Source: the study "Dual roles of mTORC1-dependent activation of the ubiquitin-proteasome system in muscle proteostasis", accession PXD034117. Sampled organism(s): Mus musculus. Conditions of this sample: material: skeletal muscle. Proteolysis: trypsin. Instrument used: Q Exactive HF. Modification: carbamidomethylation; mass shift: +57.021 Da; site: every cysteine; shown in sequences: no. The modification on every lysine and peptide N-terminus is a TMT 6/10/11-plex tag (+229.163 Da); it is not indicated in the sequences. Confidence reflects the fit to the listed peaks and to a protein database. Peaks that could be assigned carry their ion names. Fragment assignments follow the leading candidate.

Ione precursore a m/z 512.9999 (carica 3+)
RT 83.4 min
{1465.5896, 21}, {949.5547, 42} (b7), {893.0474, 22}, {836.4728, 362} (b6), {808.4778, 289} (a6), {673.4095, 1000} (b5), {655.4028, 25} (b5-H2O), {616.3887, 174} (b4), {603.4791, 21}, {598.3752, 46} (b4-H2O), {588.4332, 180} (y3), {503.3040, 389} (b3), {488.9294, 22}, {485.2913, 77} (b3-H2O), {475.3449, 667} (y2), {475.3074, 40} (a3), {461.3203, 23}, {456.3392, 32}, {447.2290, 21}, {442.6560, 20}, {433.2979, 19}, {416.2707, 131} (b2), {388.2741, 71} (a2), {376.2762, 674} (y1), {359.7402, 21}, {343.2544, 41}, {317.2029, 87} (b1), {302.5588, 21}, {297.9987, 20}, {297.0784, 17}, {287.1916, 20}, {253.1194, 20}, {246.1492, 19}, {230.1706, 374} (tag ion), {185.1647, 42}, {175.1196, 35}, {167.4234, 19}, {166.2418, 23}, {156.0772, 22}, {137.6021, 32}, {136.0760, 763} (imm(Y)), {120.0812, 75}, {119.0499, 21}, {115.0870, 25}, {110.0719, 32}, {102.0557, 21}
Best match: SVSIGYLLVK
Reliability: 99%
Formula: C67[13C]8H127N13[15N]2O18 | Error: +5.6 ppm | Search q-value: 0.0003 | Residues the ladder does not order: none